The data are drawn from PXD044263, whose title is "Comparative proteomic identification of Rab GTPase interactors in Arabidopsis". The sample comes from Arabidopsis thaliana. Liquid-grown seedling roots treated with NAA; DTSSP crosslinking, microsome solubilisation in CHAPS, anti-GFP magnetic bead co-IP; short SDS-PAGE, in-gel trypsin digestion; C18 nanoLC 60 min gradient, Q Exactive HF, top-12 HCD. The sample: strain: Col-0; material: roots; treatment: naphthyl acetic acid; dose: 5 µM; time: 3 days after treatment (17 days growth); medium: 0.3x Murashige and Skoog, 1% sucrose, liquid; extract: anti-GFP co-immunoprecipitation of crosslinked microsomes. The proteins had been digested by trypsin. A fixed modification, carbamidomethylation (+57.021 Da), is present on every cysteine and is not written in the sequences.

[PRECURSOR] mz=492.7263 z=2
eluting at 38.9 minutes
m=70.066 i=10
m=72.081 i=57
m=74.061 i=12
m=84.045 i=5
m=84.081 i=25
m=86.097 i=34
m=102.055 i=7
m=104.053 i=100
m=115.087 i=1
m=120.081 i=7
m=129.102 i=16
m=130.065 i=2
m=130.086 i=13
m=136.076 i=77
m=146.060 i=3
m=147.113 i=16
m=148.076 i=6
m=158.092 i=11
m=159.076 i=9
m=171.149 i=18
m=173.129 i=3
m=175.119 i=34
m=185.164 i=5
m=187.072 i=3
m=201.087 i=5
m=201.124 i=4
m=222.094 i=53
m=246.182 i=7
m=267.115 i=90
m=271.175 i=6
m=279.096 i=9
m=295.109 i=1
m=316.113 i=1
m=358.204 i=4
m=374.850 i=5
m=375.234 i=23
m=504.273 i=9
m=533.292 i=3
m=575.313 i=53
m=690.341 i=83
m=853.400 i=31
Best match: MYDAESLR
Match probability: 99%
Other candidates: nothing close
Mods: none
Chemical formula: C41H65N11O15S
Theoretical neutral mass: 983.4382 Da
Precursor error: -0.2 ppm
Bonds covered: 6 of 7
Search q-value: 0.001
Neutral mass: 983.438 Da
Matched peaks: immonium E-H2O 84.045; immonium L/I 86.097; immonium E 102.055; immonium M 104.053; immonium Y 136.076; y1-NH3 158.092; int DA-CO 159.076; int SL-CO 173.129; y1 175.119; int DA 187.072; int AE 201.087; int SL 201.124; a2 267.115; y2-NH3 271.175; int YD 279.096; b2 295.109; int DAE 316.113; y3-NH3 358.204; y3 375.234; y4 504.273; y5 575.313; y6 690.341; y7 853.400